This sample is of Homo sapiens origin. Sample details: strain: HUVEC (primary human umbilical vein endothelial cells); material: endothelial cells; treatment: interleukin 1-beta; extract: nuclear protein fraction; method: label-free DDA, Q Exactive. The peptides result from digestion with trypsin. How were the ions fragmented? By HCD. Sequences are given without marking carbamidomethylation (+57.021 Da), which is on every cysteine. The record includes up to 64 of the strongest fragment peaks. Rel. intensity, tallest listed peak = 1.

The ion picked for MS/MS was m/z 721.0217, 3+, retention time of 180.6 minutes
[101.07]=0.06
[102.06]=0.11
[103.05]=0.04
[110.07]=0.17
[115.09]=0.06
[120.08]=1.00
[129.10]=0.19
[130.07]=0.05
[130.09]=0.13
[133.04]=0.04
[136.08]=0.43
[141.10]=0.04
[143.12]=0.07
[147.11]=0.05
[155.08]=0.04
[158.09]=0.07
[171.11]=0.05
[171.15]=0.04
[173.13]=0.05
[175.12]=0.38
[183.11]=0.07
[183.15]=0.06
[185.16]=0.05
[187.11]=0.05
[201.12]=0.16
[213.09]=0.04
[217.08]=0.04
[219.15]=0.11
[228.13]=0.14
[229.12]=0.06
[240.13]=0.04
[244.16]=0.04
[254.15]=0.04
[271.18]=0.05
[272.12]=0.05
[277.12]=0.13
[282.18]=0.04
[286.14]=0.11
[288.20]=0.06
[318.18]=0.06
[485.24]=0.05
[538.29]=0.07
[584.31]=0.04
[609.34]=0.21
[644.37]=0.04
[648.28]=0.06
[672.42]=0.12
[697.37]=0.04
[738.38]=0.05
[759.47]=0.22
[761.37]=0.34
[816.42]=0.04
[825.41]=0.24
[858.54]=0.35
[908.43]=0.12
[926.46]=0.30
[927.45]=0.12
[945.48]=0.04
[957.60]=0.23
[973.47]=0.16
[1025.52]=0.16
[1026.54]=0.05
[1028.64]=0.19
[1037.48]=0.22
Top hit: RM[Oxidation]QESLFEVVTSEASYLR
Confidence: near certain
Bond coverage: 12 of 17; Protein match: Rho guanine nucleotide exchange factor 15 (ARHGEF15, O94989); Residues: 417-434; Precursor neutral mass: 2160.043 Da
Assigned peaks: 175.12 -> y1, 288.20 -> y2, 538.29 -> y4, 609.34 -> y5, 738.38 -> y6, 825.41 -> y7, 926.46 -> y8, 1025.52 -> y9, 648.28 -> b5, 761.37 -> b6, 908.43 -> b7, 1037.48 -> b8, 158.09 -> y1-17, 271.18 -> y2-17, 272.12 -> b4-18^2, 697.37 -> b6-64, 973.47 -> b8-64, 173.13 -> int SL-28, 183.11 -> int SL-18, 201.12 -> int SL, 217.08 -> int ES, 229.12 -> int EV, 277.12 -> int FE, 101.07 -> imm(Q), 102.06 -> imm(E), 120.08 -> imm(F), 136.08 -> imm(Y)